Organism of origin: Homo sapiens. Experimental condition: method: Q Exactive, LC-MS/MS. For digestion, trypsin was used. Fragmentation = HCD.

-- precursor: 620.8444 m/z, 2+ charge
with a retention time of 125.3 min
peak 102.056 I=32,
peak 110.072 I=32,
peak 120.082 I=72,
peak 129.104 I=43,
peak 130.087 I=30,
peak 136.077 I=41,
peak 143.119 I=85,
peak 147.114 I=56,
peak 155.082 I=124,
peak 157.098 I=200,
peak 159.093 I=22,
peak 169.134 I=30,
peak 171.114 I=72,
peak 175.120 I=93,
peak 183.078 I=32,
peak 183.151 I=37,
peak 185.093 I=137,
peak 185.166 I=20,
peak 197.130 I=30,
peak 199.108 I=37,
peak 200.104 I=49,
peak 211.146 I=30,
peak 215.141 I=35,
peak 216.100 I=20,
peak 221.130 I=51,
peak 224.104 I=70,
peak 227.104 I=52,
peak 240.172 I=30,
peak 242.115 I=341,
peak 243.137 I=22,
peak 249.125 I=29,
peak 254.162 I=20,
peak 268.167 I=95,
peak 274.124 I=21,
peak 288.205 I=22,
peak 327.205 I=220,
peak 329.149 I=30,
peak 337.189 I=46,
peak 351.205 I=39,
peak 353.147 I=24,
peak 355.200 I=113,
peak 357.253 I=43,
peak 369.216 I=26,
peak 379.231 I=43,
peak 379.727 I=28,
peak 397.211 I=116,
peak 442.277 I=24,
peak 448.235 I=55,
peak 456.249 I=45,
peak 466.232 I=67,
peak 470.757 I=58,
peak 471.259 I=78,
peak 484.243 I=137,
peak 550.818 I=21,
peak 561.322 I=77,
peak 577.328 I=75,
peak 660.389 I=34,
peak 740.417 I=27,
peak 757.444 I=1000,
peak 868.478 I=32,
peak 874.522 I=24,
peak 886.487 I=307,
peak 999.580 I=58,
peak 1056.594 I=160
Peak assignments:
175.120: y1 +R
288.205: y2 +L
448.235: y3 +C[+57.0215]
561.322: y4 +L
660.389: y5 +V
757.444: y6 +P
886.487: y7 +Q[+0.9840]
999.580: y8 +L
1056.594: y9 +G
577.328: y10²⁺ +P
185.093: b2 +SP
242.115: b3 +G
355.200: b4 +L
484.243: b5 +Q[+0.9840]
740.417: y6-NH3
224.104: b3-H2O
337.189: b4-H2O
466.232: b5-H2O
157.098: a2
327.205: a4
456.249: a5
143.119: internal-GL-CO
155.082: internal-PG
169.134: internal-PV-CO
171.114: internal-GL
197.130: internal-PV
199.108: internal-Q[+0.9840]P-CO
215.141: internal-LQ[+0.9840]-CO
227.104: internal-Q[+0.9840]P
243.137: internal-LQ[+0.9840]
268.167: internal-PGL
274.124: internal-LC[+57.0215]
397.211: internal-PGLQ[+0.9840]
Best hit: SPGLQ[+0.9840]PVLC[+57.0215]LR
Reliability: 0.99
Modifications: deamidation on Q5 and carbamidomethylation on C9
Molecular formula: C54H93N15O16S
Calculated monoisotopic mass: 1239.6645 Da
Protein match: Rho guanine nucleotide exchange factor 10-like protein (ARHGEF10L, Q9HCE6)
Position in protein: 921-931
Species: Homo sapiens
Neutral mass: 1239.674 Da
Order not shown by the fragments: none